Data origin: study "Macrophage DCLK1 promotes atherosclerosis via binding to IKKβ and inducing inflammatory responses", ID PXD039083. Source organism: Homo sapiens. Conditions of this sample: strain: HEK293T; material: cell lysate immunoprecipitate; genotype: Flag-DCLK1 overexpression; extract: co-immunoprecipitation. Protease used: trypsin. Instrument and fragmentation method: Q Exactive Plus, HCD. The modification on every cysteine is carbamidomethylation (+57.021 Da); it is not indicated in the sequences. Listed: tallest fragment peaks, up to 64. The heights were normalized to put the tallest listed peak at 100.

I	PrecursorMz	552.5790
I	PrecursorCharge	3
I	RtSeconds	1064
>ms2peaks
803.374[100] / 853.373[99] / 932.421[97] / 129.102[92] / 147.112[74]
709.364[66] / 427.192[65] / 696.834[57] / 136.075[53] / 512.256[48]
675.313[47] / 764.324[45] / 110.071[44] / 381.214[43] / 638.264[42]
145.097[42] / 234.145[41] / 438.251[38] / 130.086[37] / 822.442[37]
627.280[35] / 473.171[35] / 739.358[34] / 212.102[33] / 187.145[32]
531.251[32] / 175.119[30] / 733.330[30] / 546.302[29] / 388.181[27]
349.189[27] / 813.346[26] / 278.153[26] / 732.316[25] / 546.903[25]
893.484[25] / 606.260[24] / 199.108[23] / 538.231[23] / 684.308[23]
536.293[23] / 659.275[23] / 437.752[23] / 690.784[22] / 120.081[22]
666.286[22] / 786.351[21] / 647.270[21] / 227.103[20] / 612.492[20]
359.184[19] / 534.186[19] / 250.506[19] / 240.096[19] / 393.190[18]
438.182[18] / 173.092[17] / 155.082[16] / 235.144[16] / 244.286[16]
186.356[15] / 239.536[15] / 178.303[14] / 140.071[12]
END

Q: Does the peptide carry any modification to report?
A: Yes. The peptide carries the following: oxidation on M3.

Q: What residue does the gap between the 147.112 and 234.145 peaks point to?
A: The observed gap, 87.033, agrees with the residue mass of serine (S), 87.032.

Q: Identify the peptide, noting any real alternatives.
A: KFM[Oxidation]DQHPEMDFSK (confident)

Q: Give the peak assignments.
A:
- y(1), 147.112
- y(2), 234.145
- y(3), 381.214
- y(5), 627.280
- y(7), 853.373
- y(7)++, 427.192
- y(11)++, 690.784
- y(12)++, 764.324
- b(4), 538.231
- b(5), 666.286
- b(10)++, 638.264
- y(1)-H2O, 129.102
- y(1)-NH3, 130.086
- y(12)-CH4SO++, 732.316
- b(6)-CH4SO, 739.358
- parent-NH3+++, 546.903
- internal PEMD, 473.171
- imm. H, 110.071
- imm. F, 120.081